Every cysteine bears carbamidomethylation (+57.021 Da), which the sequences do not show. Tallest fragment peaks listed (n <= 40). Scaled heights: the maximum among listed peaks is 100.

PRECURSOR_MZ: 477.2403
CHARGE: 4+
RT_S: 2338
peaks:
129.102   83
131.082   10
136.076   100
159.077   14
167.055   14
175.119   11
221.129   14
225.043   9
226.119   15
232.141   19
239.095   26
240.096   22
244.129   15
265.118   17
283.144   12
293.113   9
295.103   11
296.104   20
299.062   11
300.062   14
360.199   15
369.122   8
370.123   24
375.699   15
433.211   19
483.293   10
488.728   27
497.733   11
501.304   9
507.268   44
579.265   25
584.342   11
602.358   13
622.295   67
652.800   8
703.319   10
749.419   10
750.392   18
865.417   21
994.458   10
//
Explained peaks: 175.119 is y1; 232.141 is y2; 360.199 is y3; 507.268 is y4; 622.295 is y5; 750.392 is y6; 375.699 is y6++; 865.417 is y7; 433.211 is y7++; 994.458 is y8; 497.733 is y8++; 579.265 is y9++; 652.800 is y10++; 703.319 is y11++; 159.077 is b2; 501.304 is b5; 602.358 is b6; 749.419 is b7; 488.728 is y8-H2O++; 483.293 is b5-H2O; 584.342 is b6-H2O; 131.082 is a2; 244.129 is int DK; 265.118 is int YE-CO; 293.113 is int YE; 136.076 is imm Y
What it could be:
- TGTKITFYEDKN[Deamidated]FQGR (99%)
PTMs: deamidation on N12 | Share of listed intensity explained: 66% | Cleavages seen: 12 of 15 | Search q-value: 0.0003 | Measured neutral mass: 1904.932 Da | Residues whose order the peaks leave open: T1-G2, T3-I5

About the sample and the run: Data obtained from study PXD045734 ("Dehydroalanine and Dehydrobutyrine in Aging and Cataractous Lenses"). Species of origin: Homo sapiens. Recorded for this sample: material: lens fiber cells; extract: urea-insoluble fraction; lens region: outer nucleus. Cleavage enzyme: trypsin. Instrument used: Q Exactive. Fragmentation used: HCD.